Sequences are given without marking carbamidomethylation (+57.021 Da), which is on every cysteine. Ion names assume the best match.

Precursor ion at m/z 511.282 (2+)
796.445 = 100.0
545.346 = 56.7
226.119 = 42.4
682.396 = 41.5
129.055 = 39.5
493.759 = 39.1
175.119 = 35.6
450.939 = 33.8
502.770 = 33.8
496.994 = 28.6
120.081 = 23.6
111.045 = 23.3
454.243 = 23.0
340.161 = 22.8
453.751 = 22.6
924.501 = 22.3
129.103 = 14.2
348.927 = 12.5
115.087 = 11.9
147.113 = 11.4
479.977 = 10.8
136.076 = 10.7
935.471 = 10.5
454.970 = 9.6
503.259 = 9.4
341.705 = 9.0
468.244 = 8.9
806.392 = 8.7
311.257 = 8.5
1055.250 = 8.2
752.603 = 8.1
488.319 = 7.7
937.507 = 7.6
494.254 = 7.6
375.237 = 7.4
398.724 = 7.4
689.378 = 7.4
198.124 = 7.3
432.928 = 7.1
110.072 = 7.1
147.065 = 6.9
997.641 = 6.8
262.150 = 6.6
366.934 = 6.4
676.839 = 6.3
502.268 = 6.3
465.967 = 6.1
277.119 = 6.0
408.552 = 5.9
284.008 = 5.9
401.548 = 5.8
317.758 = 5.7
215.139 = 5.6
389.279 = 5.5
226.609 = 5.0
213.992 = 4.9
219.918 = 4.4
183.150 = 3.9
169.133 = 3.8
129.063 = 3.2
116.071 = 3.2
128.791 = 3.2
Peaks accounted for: {"110.072": "imm H", "175.119": "y1+", "198.124": "a2+", "226.119": "b2+", "262.150": "y2+", "340.161": "b3+", "341.705": "y6++", "375.237": "y3+", "398.724": "y7++", "453.751": "y8-H2O++", "454.243": "y8-NH3++", "488.319": "y4+", "502.268": "p-H2O++", "502.770": "p-NH3++", "545.346": "y5+", "682.396": "y6+", "796.445": "y7+", "924.501": "y8+"}
Call: PQNHGLLSR (confident, 99%)
Molecular formula: C43H72N16O13 | Calculated mass: 1020.5465 Da | Intensity explained: 50% | Order taken from the database: none

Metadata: The sample was obtained from Homo sapiens. These are HCD spectra.